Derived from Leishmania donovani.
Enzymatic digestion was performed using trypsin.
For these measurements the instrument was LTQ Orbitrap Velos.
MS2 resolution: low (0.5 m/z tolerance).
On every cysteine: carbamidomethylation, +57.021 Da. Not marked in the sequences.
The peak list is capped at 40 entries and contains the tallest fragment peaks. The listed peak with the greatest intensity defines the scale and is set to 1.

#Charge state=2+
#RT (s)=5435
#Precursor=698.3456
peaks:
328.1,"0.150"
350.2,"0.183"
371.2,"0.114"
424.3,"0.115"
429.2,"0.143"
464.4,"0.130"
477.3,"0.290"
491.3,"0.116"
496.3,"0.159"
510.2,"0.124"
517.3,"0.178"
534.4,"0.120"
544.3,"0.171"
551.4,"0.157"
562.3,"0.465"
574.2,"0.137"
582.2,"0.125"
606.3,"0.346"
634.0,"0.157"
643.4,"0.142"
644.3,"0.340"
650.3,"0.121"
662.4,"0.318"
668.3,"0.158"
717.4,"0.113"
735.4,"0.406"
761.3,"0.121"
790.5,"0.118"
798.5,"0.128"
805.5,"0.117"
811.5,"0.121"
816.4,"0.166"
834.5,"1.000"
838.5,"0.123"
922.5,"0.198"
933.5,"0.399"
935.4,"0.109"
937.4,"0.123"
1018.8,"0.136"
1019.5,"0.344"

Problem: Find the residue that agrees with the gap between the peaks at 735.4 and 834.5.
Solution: The two peaks differ by 99.1; this matches valine (V), residue mass 99.1.

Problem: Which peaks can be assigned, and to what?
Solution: 477.3 is y5, 606.3 is y6 +E, 735.4 is y7 +E, 834.5 is y8 +V, 933.5 is y9 +V, 350.2 is b3 +FSD, 562.3 is b5 +LV, 790.5 is b7 +VE, 816.4 is y8-18, 544.3 is b5-18, 643.4 is b6-18, 534.4 is a5

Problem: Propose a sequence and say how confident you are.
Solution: FSDLVVEEGGSTR
Certainty: confident, 99%
Close rivals: none in contention